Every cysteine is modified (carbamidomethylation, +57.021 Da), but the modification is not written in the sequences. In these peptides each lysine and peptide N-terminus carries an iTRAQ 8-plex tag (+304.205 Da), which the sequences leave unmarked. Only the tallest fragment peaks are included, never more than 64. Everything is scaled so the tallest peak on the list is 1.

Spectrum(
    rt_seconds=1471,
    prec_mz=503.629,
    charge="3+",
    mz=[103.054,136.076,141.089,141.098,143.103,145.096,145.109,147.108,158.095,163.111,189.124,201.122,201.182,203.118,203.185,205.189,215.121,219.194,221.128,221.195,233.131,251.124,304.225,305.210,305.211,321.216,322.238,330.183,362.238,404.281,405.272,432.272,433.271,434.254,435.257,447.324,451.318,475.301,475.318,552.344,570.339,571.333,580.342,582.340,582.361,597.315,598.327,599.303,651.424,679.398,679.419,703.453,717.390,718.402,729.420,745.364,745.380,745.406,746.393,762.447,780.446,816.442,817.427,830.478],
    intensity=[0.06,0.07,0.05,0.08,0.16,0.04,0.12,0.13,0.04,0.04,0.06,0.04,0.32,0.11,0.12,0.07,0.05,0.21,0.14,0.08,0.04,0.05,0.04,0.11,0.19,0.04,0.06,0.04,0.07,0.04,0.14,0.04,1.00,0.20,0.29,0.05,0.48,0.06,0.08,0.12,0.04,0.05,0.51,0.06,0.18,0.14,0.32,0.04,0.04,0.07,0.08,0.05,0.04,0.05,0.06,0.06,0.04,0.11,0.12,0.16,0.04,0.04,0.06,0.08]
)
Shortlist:
1) QFVTFMK [99%]
Modifications: only the fixed ones | Molecular formula: C57[13C]14H113N15[15N]2O16S | Intensity explained: 41% | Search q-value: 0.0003 | Stretches of unproven order: none
Assigned peaks:
y1 451.318
y2 582.361
y3 729.420
y4 830.478
b1 433.271
b2 580.342
b3 679.398
b4 780.446
b4-H2O 762.447
a1 405.272
a2 552.344
a3 651.424
intact tag 305.211

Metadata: The sample was obtained from Arachis hypogaea. Sample conditions: run type: fraction series; material: shell; extract: high-pH reversed-phase peptide fraction; itraq channels: mixed treatment conditions. Proteolysis was carried out with trypsin. Instrument of acquisition: TripleTOF 5600.